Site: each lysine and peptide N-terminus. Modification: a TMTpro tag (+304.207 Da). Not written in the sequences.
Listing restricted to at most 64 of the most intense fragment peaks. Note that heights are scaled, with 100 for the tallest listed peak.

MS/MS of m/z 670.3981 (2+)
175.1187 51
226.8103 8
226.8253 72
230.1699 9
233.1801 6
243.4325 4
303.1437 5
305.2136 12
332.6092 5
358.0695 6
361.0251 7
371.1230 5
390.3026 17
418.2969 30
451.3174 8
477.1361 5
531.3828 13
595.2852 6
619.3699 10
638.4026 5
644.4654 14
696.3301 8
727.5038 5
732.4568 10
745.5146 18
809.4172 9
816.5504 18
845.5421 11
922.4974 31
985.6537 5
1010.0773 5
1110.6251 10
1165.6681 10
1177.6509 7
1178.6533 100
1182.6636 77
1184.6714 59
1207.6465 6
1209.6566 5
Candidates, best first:
1) ILLTAYADR, probability 0.99
Modified residues: only the fixed ones
Chemical formula: C55[13C]7H103N13[15N]2O17
Error: -1.2 ppm
Matched intensity: 35%
Bond coverage: 6 of 8
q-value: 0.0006
Taxon: Bdellovibrio bacteriovorus
Precursor neutral mass: 1338.782 Da
Residues whose order the peaks leave open: Y6-D8
What each peak is:
175.1187 51 y1
226.8103 8 unknown
226.8253 72 unknown
230.1699 9 unknown
233.1801 6 unknown
243.4325 4 unknown
303.1437 5 unknown
305.2136 12 cleaved tag
332.6092 5 unknown
358.0695 6 unknown
361.0251 7 unknown
371.1230 5 unknown
390.3026 17 a1
418.2969 30 b1
451.3174 8 unknown
477.1361 5 unknown
531.3828 13 b2
595.2852 6 y5
619.3699 10 unknown
638.4026 5 unknown
644.4654 14 b3
696.3301 8 y6
727.5038 5 b4-H2O
732.4568 10 unknown
745.5146 18 b4
809.4172 9 y7
816.5504 18 b5
845.5421 11 unknown
922.4974 31 y8
985.6537 5 unknown
1010.0773 5 unknown
1110.6251 10 unknown
1165.6681 10 b8
1177.6509 7 unknown
1178.6533 100 unknown
1182.6636 77 unknown
1184.6714 59 unknown
1207.6465 6 unknown
1209.6566 5 unknown

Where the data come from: The material is from Bdellovibrio bacteriovorus HD100. Sample details: strain: HD100 and K-12 MG1655; material: cell pellet; genotype: wild type; medium: Ca/HEPES buffer. Protease: trypsin. Instrument of acquisition: Orbitrap Fusion Lumos.